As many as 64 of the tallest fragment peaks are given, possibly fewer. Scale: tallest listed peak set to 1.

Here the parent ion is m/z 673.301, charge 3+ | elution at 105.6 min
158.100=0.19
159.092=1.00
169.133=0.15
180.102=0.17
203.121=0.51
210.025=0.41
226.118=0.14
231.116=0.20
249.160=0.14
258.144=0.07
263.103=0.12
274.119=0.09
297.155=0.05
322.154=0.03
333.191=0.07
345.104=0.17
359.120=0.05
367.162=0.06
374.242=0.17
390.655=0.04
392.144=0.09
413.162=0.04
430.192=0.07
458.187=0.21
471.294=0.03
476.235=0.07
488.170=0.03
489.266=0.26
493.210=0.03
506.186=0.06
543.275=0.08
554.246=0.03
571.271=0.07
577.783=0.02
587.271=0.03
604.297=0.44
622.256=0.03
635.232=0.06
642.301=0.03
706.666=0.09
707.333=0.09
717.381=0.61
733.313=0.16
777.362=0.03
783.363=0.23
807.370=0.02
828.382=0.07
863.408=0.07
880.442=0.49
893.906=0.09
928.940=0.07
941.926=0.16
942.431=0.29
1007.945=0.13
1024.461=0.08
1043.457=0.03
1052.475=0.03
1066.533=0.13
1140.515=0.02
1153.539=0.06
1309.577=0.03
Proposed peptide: MVFDENESWYLDDNIK (high)
Theoretical neutral mass: 2016.8775 Da | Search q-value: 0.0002 | Protein's organism: Salmo salar | Observed mass: 2016.881 Da | Termini: one end was not made by the enzyme | Stretches of unproven order: M1-V2, F3-D4, N6-E7, N14-K16
Peaks accounted for:
158.100=0.19 <unknown>
159.092=1.00 <imm W>
169.133=0.15 <unknown>
180.102=0.17 <unknown>
203.121=0.51 <a(2)>
210.025=0.41 <unknown>
226.118=0.14 <unknown>
231.116=0.20 <b(2)>
249.160=0.14 <unknown>
258.144=0.07 <unknown>
263.103=0.12 <FD internal>
274.119=0.09 <SW internal>
297.155=0.05 <unknown>
322.154=0.03 <unknown>
333.191=0.07 <unknown>
345.104=0.17 <DDN internal>
359.120=0.05 <DEN internal>
367.162=0.06 <unknown>
374.242=0.17 <y(3)>
390.655=0.04 <unknown>
392.144=0.09 <FDE internal>
413.162=0.04 <unknown>
430.192=0.07 <unknown>
458.187=0.21 <LDDN internal>
471.294=0.03 <unknown>
476.235=0.07 <unknown>
488.170=0.03 <unknown>
489.266=0.26 <y(4)>
493.210=0.03 <b(4)>
506.186=0.06 <FDEN internal>
543.275=0.08 <unknown>
554.246=0.03 <unknown>
571.271=0.07 <unknown>
577.783=0.02 <unknown>
587.271=0.03 <y(5)-NH3>
604.297=0.44 <y(5)>
622.256=0.03 <b(5)>
635.232=0.06 <unknown>
642.301=0.03 <unknown>
706.666=0.09 <unknown>
707.333=0.09 <unknown>
717.381=0.61 <y(6)>
733.313=0.16 <unknown>
777.362=0.03 <unknown>
783.363=0.23 <unknown>
807.370=0.02 <unknown>
828.382=0.07 <unknown>
863.408=0.07 <y(7)-NH3>
880.442=0.49 <y(7)>
893.906=0.09 <unknown>
928.940=0.07 <unknown>
941.926=0.16 <unknown>
942.431=0.29 <unknown>
1007.945=0.13 <unknown>
1024.461=0.08 <unknown>
1043.457=0.03 <unknown>
1052.475=0.03 <unknown>
1066.533=0.13 <y(8)>
1140.515=0.02 <unknown>
1153.539=0.06 <y(9)>
1309.577=0.03 <unknown>

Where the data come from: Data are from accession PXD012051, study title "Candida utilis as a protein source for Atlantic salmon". The sample was taken from Salmo salar. Atlantic salmon were fed a fishmeal control diet or diets with soybean meal and/or Candida utilis yeast to study distal intestine responses and plasma proteome changes. Plasma from four fish per diet (fishmeal, soybean meal, soybean meal plus 200 g/kg C. utilis, fishmeal plus 200 g/kg C. utilis) was sampled after 30 days of feeding and analysed by label-free proteomics. Recorded for this sample: material: blood plasma. The enzyme used for digestion was trypsin. Acquisition was done on Q Exactive.